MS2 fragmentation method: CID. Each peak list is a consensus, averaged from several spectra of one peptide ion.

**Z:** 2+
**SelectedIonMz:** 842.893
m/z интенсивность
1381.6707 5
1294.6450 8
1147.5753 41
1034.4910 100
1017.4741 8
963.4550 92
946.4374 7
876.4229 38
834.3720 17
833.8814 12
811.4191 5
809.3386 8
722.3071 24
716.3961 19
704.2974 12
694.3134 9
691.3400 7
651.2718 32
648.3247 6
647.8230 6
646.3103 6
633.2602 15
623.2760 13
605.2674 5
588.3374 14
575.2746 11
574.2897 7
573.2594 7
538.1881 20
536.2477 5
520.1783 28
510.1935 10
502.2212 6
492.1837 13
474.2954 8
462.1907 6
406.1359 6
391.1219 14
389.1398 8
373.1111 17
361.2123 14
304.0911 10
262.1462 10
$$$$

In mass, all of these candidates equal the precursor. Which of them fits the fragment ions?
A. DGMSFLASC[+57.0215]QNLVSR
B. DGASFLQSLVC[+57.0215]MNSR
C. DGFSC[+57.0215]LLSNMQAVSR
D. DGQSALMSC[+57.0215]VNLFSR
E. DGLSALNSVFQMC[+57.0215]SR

(A)

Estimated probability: 0.99
Fragment annotation:
y2: 262.1462
y3: 361.2123
y4: 474.2954
y5: 588.3374
y6: 716.3961
y7: 876.4229
y8: 963.4550
y9: 1034.4910
y10: 1147.5753
y10(2+): 574.2897
y11: 1294.6450
y11(2+): 647.8230
y12: 1381.6707
y12(2+): 691.3400
b3: 304.0911
b4: 391.1219
b5: 538.1881
b6: 651.2718
b7: 722.3071
b8: 809.3386
b4-18: 373.1111
b5-18: 520.1783
b6-18: 633.2602
b7-18: 704.2974
a5: 510.1935
a6: 623.2760
a7: 694.3134
precursor-18(2+): 833.8814
precursor-17(2+): 834.3720
y11(2+) M+1: 648.3247